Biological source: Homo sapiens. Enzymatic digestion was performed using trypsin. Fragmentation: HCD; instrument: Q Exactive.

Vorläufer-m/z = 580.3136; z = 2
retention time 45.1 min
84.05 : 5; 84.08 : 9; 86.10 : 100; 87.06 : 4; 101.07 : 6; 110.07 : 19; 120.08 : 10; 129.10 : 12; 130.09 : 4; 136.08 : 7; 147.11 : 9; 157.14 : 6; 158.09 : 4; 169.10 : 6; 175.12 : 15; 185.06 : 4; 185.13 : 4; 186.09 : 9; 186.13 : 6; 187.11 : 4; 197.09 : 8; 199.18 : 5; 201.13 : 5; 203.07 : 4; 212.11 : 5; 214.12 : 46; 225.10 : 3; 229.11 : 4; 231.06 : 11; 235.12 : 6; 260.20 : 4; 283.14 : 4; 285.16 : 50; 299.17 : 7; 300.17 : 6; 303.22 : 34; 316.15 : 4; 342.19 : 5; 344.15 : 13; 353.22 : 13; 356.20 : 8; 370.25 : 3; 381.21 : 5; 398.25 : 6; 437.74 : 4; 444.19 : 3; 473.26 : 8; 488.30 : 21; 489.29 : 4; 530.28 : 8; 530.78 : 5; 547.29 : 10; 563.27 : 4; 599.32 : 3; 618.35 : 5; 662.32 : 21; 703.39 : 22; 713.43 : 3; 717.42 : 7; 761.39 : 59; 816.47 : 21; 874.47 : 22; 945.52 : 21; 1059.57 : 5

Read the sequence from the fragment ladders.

Converting the precursor at m/z 580.3136 (2+) to neutral mass gives 1158.613 Da.

y series from the C-terminal end, starting value H2O + H+ (19.018):
y1 147.11: +128.09 = K
y2 260.20: +113.09 = L/I
y4 488.30: +228.10 = a gap that fits D + L/I, or E + V, or M + P, or N + N (order open)
y6 703.39: +215.09 = a gap that fits N + T, or Q + S (order open)
y7 816.47: +113.08 = L/I
End of the y ladder to MH+: 343.15 = an open gap

Series: b; read from: N-terminus; start: a proton (1.007):
b2 231.06: +230.05 = perhaps D + D
b3 344.15: +113.09 = L/I

Sequence with mass gaps: [230.05]LL[215.09][228.10]LK. L = Leu or Ile.

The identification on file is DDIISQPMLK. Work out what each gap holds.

Gap 230.05 -> DD (230.054)
Gap 215.09 -> SQ (215.091)
Gap 228.10 -> PM (228.093)
The whole peptide comes to 1158.595 Da, against 1158.613 measured.

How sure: confident
Fragment annotation: Q-17 immonium = 84.05, K-17 immonium = 84.08, L/I immonium = 86.10, Q immonium = 101.07, y1-18 = 129.10, y1-17 = 130.09, y1 = 147.11, a2 = 203.07, b2 = 231.06, y2 = 260.20, y5-17^2 = 300.17, a3 = 316.15, internal-PML = 342.19, b3 = 344.15, y4 = 488.30, y5-17 = 599.32, y6 = 703.39, y7 = 816.47